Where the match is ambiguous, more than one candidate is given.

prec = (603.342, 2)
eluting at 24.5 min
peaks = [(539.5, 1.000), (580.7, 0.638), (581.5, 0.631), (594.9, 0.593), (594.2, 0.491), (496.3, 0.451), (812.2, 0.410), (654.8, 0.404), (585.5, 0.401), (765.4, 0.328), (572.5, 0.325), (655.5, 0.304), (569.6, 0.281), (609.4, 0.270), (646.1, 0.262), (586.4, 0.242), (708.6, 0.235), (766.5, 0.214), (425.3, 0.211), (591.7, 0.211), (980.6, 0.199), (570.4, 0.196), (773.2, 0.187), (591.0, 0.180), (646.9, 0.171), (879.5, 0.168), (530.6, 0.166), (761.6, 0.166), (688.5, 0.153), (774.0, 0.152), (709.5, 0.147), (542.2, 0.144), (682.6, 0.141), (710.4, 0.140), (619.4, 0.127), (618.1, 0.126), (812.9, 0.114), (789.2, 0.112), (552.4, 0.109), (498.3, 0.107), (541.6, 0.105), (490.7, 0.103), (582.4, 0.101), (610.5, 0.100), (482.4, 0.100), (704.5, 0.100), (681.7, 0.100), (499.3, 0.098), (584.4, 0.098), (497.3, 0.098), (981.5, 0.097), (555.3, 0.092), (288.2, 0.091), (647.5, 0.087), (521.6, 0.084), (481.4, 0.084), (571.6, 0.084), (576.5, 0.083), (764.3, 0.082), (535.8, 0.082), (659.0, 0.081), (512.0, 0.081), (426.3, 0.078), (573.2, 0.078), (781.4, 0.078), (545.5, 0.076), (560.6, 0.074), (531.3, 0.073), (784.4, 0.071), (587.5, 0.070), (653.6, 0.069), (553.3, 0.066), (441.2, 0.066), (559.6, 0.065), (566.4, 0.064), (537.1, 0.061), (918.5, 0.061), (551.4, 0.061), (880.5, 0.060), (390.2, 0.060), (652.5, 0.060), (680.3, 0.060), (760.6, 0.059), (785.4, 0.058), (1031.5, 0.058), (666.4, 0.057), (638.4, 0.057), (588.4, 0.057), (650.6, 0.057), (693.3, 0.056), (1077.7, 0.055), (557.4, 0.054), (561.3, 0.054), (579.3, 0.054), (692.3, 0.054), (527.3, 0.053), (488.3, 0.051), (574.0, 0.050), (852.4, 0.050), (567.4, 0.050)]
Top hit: [Carbamidomethyl]-APTNGVIAHLR
How sure: 0.60
Neutral mass: 1204.669 Da
Explained peaks:
288.2,y2 +LR
425.3,y3 +H
496.3,y4 +A
609.4,y5 +I
765.4,y7 +GV
879.5,y8 +N
980.6,y9 +T
1077.7,y10 +P
539.5,y10++
441.2,b4
498.3,b5 +G
781.4,b8 +VIA
918.5,b9 +H
1031.5,b10 +L
579.3,b6-H2O
692.3,b7-H2O
693.3,b7-NH3
594.2,precursor-H2O++
426.3,y3 isotope
497.3,y4 isotope
610.5,y5 isotope
880.5,y8 isotope
981.5,y9 isotope

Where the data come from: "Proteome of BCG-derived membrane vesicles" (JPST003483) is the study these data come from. The biological source of the sample is Mycobacterium tuberculosis variant bovis BCG. Sample conditions: strain: BCG; material: membrane vesicles; extract: SDS-PAGE in-gel tryptic digest. Digestion of the proteins employed trypsin. Source instrument: LTQ Orbitrap Velos Pro. Expect fragment mass errors of up to 0.5 m/z.